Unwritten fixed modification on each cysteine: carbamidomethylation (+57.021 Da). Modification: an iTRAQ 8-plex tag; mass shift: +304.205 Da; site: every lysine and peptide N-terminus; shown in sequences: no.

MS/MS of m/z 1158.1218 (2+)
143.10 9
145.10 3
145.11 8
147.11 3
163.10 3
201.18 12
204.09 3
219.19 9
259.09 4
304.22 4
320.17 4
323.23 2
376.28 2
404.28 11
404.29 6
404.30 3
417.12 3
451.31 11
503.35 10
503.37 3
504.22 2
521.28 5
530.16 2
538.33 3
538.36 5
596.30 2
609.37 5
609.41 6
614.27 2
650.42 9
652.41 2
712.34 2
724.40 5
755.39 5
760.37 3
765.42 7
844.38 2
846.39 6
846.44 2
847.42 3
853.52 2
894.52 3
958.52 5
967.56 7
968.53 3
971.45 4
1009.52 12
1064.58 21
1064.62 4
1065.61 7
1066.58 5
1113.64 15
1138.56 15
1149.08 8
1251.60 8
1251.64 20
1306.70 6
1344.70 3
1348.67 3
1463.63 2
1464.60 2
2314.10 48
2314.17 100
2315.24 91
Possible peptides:
* VVFDEDEIPSGVDASK (99%)
Modifications: only the fixed ones | Molecular formula: C88[13C]14H163N23[15N]2O35 | Monoisotopic mass: 2314.2154 Da | Precursor error: +5.9 ppm | Bonds covered: 10 of 15 | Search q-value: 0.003
Peak annotations: 451.31 -> y1; 538.36 -> y2; 724.40 -> y4; 967.56 -> y7; 1064.58 -> y8; 1306.70 -> y10; 404.28 -> b1; 503.35 -> b2; 650.42 -> b3; 1009.52 -> b6; 1138.56 -> b7; 1251.64 -> b8; 1348.67 -> b9; 376.28 -> a1

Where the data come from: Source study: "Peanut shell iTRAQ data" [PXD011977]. Sample: Arachis hypogaea. Conditions of this sample: run type: fraction series; material: shell; extract: high-pH reversed-phase peptide fraction; itraq channels: mixed treatment conditions. Peptides were produced with trypsin as the protease. Which instrument? TripleTOF 5600.